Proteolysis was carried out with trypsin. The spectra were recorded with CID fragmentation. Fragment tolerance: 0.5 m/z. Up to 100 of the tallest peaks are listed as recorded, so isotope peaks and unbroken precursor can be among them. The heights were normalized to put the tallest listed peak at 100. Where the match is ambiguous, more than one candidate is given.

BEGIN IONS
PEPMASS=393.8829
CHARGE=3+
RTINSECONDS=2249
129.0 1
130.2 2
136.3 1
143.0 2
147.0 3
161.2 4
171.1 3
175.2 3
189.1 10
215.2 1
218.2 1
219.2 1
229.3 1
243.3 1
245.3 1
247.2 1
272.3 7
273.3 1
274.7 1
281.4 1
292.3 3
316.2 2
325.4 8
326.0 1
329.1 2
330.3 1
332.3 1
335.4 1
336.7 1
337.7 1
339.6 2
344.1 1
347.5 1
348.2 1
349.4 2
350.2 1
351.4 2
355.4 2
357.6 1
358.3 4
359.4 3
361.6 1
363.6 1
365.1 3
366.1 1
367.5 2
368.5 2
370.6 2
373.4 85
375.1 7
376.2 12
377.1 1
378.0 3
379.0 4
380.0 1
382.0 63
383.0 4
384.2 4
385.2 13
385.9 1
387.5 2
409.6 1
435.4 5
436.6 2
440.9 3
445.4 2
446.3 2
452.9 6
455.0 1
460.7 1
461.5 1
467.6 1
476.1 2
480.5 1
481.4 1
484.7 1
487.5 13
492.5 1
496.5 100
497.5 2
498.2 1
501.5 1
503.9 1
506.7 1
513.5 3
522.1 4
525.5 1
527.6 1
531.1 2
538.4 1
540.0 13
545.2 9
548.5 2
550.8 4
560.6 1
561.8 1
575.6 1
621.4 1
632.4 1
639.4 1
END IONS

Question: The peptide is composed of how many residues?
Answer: Number of residues: 10.

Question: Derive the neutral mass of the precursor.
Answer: (m/z − 1.00728) × 3 = 1178.627 Da.

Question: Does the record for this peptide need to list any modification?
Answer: No, none.

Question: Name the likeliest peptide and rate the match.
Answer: TSSLDKLYPR (prob. 0.95)

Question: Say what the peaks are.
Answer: y_1 175.2, y_2 272.3, y_3 435.4, y_4 548.5, y_7^2 452.9, y_8^2 496.5, y_9^2 540.0, b_2 189.1, b_7^2 373.4, y_8-H2O^2 487.5, y_8-H2O^3 325.4, b_2-H2O 171.1, a_2 161.2